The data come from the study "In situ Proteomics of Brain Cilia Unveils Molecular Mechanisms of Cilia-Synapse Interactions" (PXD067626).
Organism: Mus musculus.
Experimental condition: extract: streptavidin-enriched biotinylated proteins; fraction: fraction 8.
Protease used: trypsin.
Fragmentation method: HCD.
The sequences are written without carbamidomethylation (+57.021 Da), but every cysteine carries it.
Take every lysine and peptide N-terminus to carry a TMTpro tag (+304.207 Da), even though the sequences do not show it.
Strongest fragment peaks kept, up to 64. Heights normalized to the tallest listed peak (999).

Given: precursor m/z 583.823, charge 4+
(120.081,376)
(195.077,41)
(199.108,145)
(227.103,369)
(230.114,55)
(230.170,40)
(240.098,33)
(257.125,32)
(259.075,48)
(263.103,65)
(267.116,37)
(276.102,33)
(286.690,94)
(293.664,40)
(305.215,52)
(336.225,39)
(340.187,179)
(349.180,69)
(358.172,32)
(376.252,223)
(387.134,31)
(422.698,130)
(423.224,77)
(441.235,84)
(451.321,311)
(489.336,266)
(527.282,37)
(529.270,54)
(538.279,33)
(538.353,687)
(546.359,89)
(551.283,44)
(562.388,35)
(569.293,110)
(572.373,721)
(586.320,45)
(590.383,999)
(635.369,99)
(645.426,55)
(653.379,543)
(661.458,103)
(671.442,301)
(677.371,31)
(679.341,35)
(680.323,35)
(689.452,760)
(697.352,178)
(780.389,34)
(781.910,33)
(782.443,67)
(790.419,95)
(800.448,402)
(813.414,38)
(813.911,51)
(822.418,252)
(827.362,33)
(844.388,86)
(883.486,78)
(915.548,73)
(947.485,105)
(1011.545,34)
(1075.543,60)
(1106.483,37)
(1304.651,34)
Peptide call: ALTVPELTQQM[Oxidation]FDSK (prob. 99%)
Calculated mass: 2331.2641 Da
Matched intensity: 86%
Explained peaks: F immonium (120.081), int. PE-CO (199.108), int. PE (227.103), int. TQ (230.114), int. QQ (257.125), int. FD (263.103), int. QM[Oxidation] (276.102), intact tag (305.215), int. PEL (340.187), int. TQQ (358.172), b1 (376.252), int. PELT (441.235), y1 (451.321), b2 (489.336), y6-H2O++ (529.270), y6++ (538.279), y2 (538.353), a3 (562.388), int. PELTQ (569.293), b3-H2O (572.373), b3 (590.383), y3-H2O (635.369), y3 (653.379), a4 (661.458), b4-H2O (671.442), b4 (689.452), int. PELTQQ (697.352), y4-H2O (782.443), y11-CH4SO++ (790.419), y4 (800.448), y11-H2O++ (813.414), y11-NH3++ (813.911), y11++ (822.418), y5-CH4SO (883.486), b6 (915.548), y5 (947.485), y6-CH4SO (1011.545), y6 (1075.543), y8 (1304.651)